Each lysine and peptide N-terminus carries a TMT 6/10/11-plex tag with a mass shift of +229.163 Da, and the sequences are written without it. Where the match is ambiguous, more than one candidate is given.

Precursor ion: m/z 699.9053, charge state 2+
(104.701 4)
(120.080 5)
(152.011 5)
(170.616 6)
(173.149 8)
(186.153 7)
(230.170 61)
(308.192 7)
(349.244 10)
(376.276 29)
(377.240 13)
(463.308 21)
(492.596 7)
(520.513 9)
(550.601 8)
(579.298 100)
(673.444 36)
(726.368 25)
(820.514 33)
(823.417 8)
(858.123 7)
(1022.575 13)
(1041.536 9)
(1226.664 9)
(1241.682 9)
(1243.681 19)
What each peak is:
mz,ion
376.276,y1 +K
463.308,y2 +S
673.444,y4 +PL
820.514,y5 +F
1022.575,y7 +SD
377.240,b1 +F
579.298,b3 +SD
726.368,b4 +F
823.417,b5 +P
349.244,a1
120.080,F immonium
230.170,cleaved tag
Ranking:
* FSDFPLSK | confident, 99%
PTMs: only the fixed ones | Formula: C61[13C]8H105N11[15N]2O17 | Theoretical neutral mass: 1397.7960 Da | From protein: ATP-dependent RNA helicase (DDX10, A0A8C0NXQ0) | Measured neutral mass: 1397.796 Da

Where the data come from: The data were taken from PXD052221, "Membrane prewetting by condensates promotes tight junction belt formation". Sample from Canis lupus familiaris. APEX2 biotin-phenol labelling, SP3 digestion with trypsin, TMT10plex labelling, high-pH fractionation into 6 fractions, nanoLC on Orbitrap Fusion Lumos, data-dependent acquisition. Sample details: strain: MDCK-II. Cleavage enzyme: trypsin. The instrument was Orbitrap Fusion Lumos.